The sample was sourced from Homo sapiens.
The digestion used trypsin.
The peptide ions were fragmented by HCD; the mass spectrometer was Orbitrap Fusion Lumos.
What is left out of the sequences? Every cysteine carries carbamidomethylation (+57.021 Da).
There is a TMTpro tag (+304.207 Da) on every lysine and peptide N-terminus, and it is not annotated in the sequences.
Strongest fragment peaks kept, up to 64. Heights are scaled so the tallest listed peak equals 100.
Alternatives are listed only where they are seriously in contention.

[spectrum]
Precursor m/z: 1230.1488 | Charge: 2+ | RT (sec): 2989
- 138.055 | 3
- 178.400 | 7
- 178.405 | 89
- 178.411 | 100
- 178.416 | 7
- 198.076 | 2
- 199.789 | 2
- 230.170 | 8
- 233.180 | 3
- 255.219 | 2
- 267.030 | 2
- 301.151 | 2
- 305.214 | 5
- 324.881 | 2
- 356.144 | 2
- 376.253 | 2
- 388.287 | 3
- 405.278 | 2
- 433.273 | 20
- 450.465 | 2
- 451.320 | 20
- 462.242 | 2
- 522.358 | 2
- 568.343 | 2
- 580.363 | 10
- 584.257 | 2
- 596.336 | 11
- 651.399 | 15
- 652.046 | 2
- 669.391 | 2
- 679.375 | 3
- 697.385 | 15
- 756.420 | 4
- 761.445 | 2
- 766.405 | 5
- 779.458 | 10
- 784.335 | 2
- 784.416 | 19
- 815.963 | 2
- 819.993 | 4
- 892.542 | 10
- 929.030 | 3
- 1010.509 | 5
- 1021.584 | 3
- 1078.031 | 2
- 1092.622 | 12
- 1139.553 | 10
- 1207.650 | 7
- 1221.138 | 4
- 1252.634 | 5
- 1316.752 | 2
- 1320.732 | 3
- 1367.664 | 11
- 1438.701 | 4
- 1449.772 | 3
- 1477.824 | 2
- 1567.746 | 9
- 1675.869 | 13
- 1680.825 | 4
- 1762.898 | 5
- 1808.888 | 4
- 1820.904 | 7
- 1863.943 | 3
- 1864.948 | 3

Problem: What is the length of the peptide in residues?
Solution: It has 16 residues.

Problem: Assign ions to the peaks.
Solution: 451.32 y1, 580.36 y2, 651.40 y3, 779.46 y4, 892.54 y5, 1021.58 y6, 1092.62 y7, 1207.65 y8, 1320.73 y9, 1449.77 y10, 1675.87 y12, 1762.90 y13, 1863.94 y14, 433.27 b1, 596.34 b2, 697.39 b3, 784.42 b4, 1010.51 b6, 1139.55 b7, 1252.63 b8, 1367.66 b9, 1438.70 b10, 1567.75 b11, 1680.83 b12, 1808.89 b13, 761.45 y4-H2O, 679.38 b3-H2O, 766.41 b4-H2O, 405.28 a1, 568.34 a2, 669.39 a3, 756.42 a4, 1221.14 prec-H2O++, 356.14 int PEE, 584.26 int PEEID, 305.21 intact tag, 1864.95 y14 isotope

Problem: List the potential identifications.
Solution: QYTSPEEIDAQ(+0.98)LQAEK
Probability: 0.99
Could also be: none close

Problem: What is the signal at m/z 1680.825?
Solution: m/z 1680.825 is due to b12, that is, the first 12 residues (QYTSPEEIDAQL), charge 1+.

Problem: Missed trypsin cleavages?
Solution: Missed cleavages: none.

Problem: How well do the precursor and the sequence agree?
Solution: The computed m/z is 1230.1435; the error is therefore +4.3 ppm.